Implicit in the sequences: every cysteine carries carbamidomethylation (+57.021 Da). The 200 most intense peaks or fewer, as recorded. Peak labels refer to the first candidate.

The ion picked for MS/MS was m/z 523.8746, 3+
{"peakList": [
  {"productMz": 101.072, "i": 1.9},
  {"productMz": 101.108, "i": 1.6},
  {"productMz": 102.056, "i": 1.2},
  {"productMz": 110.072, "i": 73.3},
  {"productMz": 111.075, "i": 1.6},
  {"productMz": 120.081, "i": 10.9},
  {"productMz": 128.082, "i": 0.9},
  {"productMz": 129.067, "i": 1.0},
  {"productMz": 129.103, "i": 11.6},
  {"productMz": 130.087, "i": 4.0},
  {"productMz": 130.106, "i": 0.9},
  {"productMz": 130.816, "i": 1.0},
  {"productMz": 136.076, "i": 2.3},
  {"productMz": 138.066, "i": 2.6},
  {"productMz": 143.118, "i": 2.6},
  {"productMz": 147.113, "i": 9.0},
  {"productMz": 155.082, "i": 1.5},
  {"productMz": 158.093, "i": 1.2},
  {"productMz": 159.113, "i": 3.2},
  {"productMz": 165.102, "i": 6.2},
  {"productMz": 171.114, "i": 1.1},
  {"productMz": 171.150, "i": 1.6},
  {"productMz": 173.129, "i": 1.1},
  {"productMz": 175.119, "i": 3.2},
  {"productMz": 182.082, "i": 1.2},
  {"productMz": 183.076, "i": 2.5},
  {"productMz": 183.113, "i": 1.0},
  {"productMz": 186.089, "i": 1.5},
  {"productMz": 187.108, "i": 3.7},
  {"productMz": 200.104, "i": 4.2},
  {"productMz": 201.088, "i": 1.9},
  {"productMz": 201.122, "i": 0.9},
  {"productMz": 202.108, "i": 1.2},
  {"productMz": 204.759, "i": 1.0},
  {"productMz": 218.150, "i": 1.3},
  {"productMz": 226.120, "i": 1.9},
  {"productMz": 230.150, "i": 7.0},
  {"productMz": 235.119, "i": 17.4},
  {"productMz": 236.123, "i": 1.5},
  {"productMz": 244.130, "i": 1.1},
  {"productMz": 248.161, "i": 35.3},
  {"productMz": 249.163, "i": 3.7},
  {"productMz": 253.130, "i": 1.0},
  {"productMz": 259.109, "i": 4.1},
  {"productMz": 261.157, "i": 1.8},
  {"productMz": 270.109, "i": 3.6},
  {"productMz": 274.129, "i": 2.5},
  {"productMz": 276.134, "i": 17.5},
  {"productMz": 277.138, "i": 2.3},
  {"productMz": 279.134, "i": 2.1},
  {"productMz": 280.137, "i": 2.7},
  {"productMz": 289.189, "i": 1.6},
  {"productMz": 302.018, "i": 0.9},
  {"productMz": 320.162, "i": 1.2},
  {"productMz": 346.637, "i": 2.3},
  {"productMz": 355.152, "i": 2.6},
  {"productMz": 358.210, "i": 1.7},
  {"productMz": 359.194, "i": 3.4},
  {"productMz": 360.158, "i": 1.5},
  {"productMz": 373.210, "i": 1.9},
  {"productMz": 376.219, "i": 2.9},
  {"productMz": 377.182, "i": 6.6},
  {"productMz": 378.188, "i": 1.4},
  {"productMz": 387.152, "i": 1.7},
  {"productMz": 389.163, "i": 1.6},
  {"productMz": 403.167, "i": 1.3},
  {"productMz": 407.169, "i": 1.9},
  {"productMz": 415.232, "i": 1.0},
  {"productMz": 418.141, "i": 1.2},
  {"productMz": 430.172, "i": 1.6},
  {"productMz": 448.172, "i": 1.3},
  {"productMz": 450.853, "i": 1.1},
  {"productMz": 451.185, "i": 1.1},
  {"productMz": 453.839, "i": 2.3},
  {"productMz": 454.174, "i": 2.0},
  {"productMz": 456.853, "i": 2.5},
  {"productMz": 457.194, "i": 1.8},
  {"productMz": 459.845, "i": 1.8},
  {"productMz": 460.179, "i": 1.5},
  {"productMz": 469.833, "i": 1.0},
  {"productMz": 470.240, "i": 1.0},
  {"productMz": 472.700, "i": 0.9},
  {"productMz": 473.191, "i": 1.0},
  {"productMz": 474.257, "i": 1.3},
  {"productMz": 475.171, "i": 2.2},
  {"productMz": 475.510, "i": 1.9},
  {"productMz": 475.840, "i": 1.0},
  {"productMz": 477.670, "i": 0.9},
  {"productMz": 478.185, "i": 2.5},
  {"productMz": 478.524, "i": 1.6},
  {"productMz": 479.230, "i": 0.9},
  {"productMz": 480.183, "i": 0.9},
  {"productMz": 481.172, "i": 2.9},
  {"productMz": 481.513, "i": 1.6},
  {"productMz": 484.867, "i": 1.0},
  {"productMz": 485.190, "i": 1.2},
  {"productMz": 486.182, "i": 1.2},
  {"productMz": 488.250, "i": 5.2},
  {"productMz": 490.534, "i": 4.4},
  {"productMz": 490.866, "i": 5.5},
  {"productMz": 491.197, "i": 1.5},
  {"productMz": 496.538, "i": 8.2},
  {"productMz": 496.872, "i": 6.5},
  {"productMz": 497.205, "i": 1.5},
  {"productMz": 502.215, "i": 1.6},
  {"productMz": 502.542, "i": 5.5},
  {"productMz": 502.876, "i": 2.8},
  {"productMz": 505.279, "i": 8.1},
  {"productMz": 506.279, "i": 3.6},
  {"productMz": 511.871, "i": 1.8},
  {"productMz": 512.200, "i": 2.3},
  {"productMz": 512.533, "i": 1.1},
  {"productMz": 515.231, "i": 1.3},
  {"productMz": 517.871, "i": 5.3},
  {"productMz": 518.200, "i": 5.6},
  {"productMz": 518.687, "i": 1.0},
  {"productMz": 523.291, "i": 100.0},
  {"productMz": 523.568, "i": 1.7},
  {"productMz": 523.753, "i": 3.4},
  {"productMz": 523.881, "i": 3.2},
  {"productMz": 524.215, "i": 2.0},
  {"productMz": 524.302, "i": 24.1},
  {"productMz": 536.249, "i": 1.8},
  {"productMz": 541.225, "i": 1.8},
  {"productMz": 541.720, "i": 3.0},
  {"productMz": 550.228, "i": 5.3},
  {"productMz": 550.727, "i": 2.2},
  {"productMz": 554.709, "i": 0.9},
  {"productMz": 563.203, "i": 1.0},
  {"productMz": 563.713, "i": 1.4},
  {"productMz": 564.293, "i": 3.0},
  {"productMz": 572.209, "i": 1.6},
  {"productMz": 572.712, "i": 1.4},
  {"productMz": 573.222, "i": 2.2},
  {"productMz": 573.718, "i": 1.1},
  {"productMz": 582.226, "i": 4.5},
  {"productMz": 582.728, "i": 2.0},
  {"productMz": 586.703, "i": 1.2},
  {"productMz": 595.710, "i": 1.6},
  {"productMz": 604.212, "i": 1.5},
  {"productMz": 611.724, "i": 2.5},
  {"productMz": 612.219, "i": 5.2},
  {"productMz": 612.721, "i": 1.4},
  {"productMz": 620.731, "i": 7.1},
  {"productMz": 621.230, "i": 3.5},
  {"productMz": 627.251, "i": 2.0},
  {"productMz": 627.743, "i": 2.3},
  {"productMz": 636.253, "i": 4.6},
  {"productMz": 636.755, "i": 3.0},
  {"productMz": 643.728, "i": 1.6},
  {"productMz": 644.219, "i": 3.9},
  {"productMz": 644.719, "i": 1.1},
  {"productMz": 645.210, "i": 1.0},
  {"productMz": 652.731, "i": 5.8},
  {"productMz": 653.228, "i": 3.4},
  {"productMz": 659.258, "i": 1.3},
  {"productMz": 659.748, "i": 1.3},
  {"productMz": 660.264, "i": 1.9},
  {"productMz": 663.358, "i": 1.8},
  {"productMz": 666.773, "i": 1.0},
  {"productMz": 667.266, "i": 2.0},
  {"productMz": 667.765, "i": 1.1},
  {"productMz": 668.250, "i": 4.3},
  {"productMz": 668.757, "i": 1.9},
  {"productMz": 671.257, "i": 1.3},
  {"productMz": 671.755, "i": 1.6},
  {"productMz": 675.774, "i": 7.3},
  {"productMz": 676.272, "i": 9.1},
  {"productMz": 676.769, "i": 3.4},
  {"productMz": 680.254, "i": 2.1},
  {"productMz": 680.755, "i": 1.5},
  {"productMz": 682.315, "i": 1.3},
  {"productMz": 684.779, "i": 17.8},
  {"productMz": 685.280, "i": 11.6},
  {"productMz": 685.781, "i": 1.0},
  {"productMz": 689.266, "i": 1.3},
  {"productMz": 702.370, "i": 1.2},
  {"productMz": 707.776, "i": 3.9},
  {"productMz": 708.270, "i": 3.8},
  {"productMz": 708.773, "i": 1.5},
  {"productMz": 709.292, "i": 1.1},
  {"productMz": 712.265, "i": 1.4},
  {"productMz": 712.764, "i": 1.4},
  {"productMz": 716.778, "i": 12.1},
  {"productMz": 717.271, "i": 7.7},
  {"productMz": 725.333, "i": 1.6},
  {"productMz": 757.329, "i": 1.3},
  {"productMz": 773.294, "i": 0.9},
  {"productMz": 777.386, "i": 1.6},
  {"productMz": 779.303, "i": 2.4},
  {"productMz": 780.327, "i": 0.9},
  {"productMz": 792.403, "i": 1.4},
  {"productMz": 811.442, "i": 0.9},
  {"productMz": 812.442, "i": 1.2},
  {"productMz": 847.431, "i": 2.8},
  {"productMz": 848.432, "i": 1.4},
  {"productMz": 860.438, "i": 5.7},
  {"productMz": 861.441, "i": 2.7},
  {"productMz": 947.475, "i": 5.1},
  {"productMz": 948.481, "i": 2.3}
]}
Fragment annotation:
ion	m/z
y1 +K	147.11
y2 +N	261.16
y4 +AM(+15.99)	479.23
y5 +G	536.25
y9++	480.18
y11++ +FG	582.23
y13++ +GD	668.25
y14++ +P	716.78
y14+++	478.19
b2 +HP	235.12
b4 +GD	407.17
b8++	418.14
y1-H2O	129.10
y1-NH3	130.09
y2-NH3	244.13
y4-CH4SO	415.23
y11-CH4SO++	550.23
y11-H2O++	573.22
y13-CH4SO++	636.25
y14-CH4SO++	684.78
y14-H2O++	707.78
b3-H2O	274.13
b4-H2O	389.16
precursor-CH4SO+++	502.54
precursor-H2O+++	517.87
precursor-NH3+++	518.20
PGD internal	270.11
FGA internal	276.13
imm. Q	101.07
imm. K	101.11
imm. H	110.07
imm. F	120.08
imm. H 13C	111.08
y1-H2O 13C	130.11
b2 13C	236.12
FGA internal 13C	277.14
precursor-CH4SO+++ 13C	502.88
y11-CH4SO++ 13C	550.73
y11++ 13C	582.73
y13-CH4SO++ 13C	636.76
y13++ 13C	668.76
y14-CH4SO++ 13C	685.28
y14-CH4SO++ 13C2	685.78
Peptide call: HPGDFGADAQGAM(+15.99)NK with a calcium ion in place of two protons (+37.947 Da) (unlocalised)
Est. probability: 35%
Also possible: something else, 65%
Precursor neutral mass: 1568.602 Da

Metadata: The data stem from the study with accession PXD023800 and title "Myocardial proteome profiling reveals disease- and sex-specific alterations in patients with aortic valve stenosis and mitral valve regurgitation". In terms of species, the sample is from Homo sapiens. Left ventricular myocardial biopsies from patients with aortic valve stenosis, mitral valve regurgitation and healthy donor hearts were profiled by label-free proteomics to find disease- and sex-specific protein changes. Individual samples were measured on an Orbitrap Fusion, and a pooled reference peptide mix from all groups was measured on a Q Exactive HF-X. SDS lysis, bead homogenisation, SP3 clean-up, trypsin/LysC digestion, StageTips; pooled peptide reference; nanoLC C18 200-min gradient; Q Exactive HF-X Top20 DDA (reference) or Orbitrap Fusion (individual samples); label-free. Sample conditions: run type: pooled QC; method: Q Exactive HF-X, label-free data-dependent acquisition, unfractionated. The digest was prepared with trypsin. Fragmentation used: HCD.